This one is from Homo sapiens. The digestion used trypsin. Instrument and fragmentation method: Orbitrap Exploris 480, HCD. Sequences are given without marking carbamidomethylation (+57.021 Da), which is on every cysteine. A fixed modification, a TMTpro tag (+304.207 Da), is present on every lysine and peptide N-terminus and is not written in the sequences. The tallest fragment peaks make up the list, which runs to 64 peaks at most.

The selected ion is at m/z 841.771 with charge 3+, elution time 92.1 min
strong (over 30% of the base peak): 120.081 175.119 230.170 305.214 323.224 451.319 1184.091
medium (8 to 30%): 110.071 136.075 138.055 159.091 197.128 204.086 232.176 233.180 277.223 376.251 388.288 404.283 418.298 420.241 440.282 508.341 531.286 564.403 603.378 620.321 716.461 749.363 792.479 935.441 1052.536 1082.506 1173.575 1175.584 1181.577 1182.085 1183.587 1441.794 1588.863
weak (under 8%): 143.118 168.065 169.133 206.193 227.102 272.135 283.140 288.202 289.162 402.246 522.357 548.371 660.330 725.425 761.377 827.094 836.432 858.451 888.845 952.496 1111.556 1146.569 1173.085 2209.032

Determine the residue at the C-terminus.
Arginine (R)

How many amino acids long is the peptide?
15 residues.

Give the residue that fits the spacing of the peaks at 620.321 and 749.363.
The gap comes to 129.042. The residue that fits is glutamate (E), residue mass 129.043.

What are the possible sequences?
DAEEWFFTKTEELNR, probability 99%

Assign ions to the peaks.
120.081 [immonium F]; 175.119 [y1+]; 305.214 [tag ion]; 159.091 [immonium W]; 749.363 [b4+]; 420.241 [b1+]; 1082.506 [b6+]; 935.441 [b5+]; 1052.536 [y14++]; 1441.794 [y9+]; 531.286 [y4+]; 620.321 [b3+]; 1588.863 [y10+]; 952.496 [y12++]; 402.246 [y3+]; 272.135 [y2-NH3+]; 761.377 [y6+]; 289.162 [y2+]; 660.330 [y5+]

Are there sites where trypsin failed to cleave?
missed=1; after K9.